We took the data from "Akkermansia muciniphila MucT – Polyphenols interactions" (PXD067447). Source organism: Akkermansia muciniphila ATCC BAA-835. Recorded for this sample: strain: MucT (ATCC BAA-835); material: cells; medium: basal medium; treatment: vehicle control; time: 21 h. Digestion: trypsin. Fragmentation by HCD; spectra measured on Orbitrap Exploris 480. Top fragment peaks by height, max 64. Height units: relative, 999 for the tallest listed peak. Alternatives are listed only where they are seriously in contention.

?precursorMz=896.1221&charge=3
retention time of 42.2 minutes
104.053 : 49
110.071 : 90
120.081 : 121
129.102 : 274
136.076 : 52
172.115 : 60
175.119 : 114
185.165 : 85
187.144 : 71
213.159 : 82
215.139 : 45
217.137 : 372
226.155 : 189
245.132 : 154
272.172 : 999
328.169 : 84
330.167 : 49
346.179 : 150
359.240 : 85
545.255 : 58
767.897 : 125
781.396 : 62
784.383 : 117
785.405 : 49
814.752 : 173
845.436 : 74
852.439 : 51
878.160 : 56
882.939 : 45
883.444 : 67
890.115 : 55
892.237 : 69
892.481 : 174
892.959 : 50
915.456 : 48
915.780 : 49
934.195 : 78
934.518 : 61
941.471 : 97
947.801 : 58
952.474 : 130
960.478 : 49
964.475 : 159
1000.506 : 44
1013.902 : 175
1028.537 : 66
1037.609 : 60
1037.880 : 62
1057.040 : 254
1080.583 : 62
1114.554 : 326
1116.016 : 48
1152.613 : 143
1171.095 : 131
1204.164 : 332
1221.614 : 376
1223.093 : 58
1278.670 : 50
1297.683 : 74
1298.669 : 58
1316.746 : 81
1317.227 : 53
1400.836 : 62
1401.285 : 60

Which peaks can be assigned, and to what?
175.119 y1 +R; 359.240 y3 +LA; 845.436 y7; 960.478 y8 +D; 767.897 y13^2+; 882.939 y15^2+ +TE; 964.475 y16^2+ +Y; 1028.537 y17^2+ +K; 1057.040 y18^2+ +G; 1114.554 y19^2+ +D; 1171.095 y20^2+ +I; 1221.614 y21^2+ +T; 852.439 y22^3+ +I; 245.132 b2 +MI; 346.179 b3 +T; 328.169 b3-H2O; 217.137 a2; 890.115 precursor-H2O^3+; 330.167 internal-TID; 104.053 imm M; 120.081 imm F; 136.076 imm Y; 883.444 y15^2+ isotope

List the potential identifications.
MITIDGKYTEARVFTDELEDLAR
Estimated confidence: 0.99